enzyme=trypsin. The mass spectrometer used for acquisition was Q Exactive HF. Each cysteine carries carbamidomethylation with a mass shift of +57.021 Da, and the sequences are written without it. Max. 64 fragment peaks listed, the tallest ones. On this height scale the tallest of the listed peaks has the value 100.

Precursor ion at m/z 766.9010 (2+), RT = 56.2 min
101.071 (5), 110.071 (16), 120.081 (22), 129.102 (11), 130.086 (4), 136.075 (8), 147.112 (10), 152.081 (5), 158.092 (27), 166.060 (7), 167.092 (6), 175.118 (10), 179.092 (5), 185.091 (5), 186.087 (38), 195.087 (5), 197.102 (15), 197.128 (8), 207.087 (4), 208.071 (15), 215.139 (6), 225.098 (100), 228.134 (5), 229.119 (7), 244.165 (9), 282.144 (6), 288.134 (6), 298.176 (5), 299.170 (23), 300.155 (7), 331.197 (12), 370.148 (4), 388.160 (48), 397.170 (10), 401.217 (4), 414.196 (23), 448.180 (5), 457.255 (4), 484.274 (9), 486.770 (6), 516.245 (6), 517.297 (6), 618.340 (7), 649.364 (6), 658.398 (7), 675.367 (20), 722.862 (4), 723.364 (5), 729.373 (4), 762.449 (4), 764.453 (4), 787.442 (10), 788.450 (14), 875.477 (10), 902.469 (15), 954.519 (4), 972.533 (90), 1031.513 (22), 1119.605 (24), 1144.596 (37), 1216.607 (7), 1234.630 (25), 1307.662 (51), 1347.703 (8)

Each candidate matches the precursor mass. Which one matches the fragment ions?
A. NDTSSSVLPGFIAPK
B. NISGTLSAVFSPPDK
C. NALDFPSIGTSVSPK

C, NALDFPSIGTSVSPK.

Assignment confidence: 99%
Peak labels:
- y1+, 147.112
- y2+, 244.165
- y3+, 331.197
- y5+, 517.297
- y6+, 618.340
- y7+, 675.367
- y8+, 788.450
- y9+, 875.477
- y10+, 972.533
- y10++, 486.770
- y11+, 1119.605
- y12+, 1234.630
- y13+, 1347.703
- b2+, 186.087
- b3+, 299.170
- b4+, 414.196
- y1-H2O+, 129.102
- y1-NH3+, 130.086
- y10-H2O+, 954.519
- y12-H2O+, 1216.607
- b3-NH3+, 282.144
- b4-NH3+, 397.170
- a2+, 158.092
- internal-PS, 185.091
- internal-LD, 229.119
- internal-PSI, 298.176
- internal-ALD, 300.155
- immonium F, 120.081